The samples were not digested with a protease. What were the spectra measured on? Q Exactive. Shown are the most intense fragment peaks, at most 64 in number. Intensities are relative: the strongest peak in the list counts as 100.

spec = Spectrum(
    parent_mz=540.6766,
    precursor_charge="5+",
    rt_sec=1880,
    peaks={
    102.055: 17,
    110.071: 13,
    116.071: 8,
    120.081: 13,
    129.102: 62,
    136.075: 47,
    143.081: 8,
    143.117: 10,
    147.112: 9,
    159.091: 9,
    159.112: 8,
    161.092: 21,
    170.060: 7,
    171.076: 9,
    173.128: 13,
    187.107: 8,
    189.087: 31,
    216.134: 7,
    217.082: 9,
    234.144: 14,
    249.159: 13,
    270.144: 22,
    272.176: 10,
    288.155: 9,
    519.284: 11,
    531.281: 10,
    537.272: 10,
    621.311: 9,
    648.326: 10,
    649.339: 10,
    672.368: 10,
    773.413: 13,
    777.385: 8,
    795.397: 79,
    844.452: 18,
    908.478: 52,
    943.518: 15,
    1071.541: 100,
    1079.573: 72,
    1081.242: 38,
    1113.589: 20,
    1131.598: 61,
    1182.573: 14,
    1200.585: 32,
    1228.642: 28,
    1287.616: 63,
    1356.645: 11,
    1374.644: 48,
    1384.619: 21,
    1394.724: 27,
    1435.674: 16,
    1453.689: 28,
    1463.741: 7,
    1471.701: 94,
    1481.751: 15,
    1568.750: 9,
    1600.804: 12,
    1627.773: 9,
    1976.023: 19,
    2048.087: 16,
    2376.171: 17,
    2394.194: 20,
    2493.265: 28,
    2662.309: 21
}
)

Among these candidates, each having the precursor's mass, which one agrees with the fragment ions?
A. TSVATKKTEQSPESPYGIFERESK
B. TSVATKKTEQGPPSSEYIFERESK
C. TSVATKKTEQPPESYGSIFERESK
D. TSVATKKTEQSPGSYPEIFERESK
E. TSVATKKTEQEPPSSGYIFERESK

Final answer: B, TSVATKKTEQGPPSSEYIFERESK.

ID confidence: 99%
Ions assigned:
102.055 → immonium E
120.081 → immonium F
129.102 → y1-H2O
136.075 → immonium Y
147.112 → y1
159.112 → SV-CO internal
161.092 → a2
171.076 → b2-H2O
187.107 → SV internal
189.087 → b2
216.134 → y2-H2O
217.082 → SE internal
234.144 → y2
270.144 → b3-H2O
288.155 → b3
519.284 → y4
537.272 → precursor-NH3^5
648.326 → y5
777.385 → y6-H2O
795.397 → y6
908.478 → y7
1071.541 → y8
1113.589 → b11-H2O
1131.598 → b11
1182.573 → y9-H2O
1200.585 → y9
1228.642 → b12
1287.616 → y10
1356.645 → y11-H2O
1374.644 → y11
1394.724 → b14-H2O
1453.689 → y12-H2O
1471.701 → y12
1481.751 → b15-H2O
1568.750 → y13
2394.194 → y21-H2O
2493.265 → y22-H2O